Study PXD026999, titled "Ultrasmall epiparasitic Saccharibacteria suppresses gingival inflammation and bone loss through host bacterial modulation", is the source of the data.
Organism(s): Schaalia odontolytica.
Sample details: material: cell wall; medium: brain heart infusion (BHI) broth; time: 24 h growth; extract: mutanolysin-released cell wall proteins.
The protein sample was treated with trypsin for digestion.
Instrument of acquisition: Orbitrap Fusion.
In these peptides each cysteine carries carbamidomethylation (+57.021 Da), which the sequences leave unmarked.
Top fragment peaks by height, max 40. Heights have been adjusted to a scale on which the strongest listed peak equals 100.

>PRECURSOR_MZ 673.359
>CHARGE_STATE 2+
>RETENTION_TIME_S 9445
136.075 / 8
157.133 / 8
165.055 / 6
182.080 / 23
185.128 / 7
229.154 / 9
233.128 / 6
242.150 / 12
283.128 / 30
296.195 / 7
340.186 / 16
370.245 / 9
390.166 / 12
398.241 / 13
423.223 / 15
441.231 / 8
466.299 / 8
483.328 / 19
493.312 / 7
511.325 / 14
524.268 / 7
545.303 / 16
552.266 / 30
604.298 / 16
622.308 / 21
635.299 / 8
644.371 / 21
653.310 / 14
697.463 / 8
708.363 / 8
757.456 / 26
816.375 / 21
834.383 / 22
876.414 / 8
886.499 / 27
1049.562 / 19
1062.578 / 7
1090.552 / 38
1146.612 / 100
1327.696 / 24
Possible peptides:
1. QAPYELVAEVAR	0.99
PTMs: none | Calculated mass: 1344.7038 Da | Backbone bonds with an ion: 6 of 11 | Source protein: Pyridoxal 5'-phosphate synthase subunit PdxS (pdxS, A0A6N2TR99) | Residues: 196-207 | Observed mass: 1344.703 Da
Peaks accounted for: 136.075 (imm(Y)), 390.166 (int. PYE), 545.303 (y5), 644.371 (y6), 757.456 (y7), 886.499 (y8), 1049.562 (y9), 1146.612 (y10)